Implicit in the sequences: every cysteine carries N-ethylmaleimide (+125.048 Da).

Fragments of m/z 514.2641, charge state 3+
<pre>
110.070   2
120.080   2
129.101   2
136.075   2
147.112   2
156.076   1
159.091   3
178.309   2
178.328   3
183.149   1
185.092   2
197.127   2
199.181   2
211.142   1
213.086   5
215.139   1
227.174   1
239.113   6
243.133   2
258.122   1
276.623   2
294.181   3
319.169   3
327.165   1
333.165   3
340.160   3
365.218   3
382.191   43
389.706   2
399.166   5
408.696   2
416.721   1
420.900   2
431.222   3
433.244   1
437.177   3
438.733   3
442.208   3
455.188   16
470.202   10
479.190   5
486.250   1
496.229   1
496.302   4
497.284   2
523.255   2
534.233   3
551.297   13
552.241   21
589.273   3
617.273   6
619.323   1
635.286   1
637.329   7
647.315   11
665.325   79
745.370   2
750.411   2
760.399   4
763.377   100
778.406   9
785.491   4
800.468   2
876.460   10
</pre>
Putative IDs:
#1 THTDPLLPDWAFK	0.99
Chemical formula: C73H105N17O20 | Calculated monoisotopic mass: 1539.7722 Da | Matched intensity: 88% | Bonds covered: 10 of 12 | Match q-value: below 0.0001 | Order not fixed by the main ion series: T1-H2, P8-D9
Assignments: 110.070 = immonium H | 120.080 = immonium F | 129.101 = y1-H2O | 147.112 = y1 | 159.091 = immonium W | 183.149 = internal PL-CO | 185.092 = internal DP-CO | 199.181 = internal LL-CO | 211.142 = internal PL | 213.086 = internal DP | 227.174 = internal LL | 239.113 = b2 | 258.122 = internal WA | 276.623 = b5++ | 294.181 = y2 | 333.165 = b6++ | 340.160 = b3 | 365.218 = y3 | 382.191 = y6++ | 389.706 = b7++ | 399.166 = internal PDW | 437.177 = b4-H2O | 438.733 = y7++ | 455.188 = b4 | 470.202 = internal PDWA | 534.233 = b5-H2O | 551.297 = y4 | 552.241 = b5 | 617.273 = internal PDWAF | 637.329 = a6 | 647.315 = b6-H2O | 665.325 = b6 | 745.370 = y6-H2O | 750.411 = a7 | 760.399 = b7-H2O | 763.377 = y6 | 778.406 = b7 | 876.460 = y7

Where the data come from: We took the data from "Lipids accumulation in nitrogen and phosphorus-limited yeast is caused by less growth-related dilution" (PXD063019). Species listed for the study: Yarrowia lipolytica and Rhodotorula toruloides. Experimental condition: strain: IFO0880; material: cells; method: label-free data-dependent acquisition, Orbitrap Fusion Lumos. Peptides were generated by digestion with trypsin. Fragmented by HCD.